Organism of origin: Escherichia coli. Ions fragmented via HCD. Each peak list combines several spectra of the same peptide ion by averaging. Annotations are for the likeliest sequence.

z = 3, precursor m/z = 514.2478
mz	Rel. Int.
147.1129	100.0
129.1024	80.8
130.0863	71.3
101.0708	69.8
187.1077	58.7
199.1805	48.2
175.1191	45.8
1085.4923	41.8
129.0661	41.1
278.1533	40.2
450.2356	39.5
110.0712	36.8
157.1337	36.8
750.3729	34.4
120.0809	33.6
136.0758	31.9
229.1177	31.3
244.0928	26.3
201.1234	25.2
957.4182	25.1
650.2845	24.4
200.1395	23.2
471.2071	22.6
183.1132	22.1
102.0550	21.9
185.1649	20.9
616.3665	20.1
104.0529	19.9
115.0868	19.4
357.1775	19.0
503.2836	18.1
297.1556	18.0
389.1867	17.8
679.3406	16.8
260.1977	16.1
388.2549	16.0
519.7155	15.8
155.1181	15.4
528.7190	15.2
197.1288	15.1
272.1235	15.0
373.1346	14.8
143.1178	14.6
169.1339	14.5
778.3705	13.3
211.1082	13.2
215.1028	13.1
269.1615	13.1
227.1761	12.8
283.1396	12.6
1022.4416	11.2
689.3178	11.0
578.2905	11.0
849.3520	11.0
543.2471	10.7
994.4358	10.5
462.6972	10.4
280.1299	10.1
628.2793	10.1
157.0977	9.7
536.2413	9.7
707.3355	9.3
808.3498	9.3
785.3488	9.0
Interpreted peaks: 147.11 [y1 +K], 278.15 [y2 +M], 785.35 [y6], 1085.49 [y10], 543.25 [y10^2], 129.07 [b2 +GA], 357.18 [b4 +LD], 129.10 [y1-H2O], 130.09 [y1-NH3], 389.19 [y3-H2O], 101.07 [a2], 272.12 [DVG internal], 102.06 [imm E], 104.05 [imm M]
Putative peptide: GALDVGATAINEEMK with a sodium ion in place of a proton (+21.982 Da); the site is not settled
Probability: 99%
From protein: NADP-dependent malic enzyme (maeB, P76558)
Location: 330-344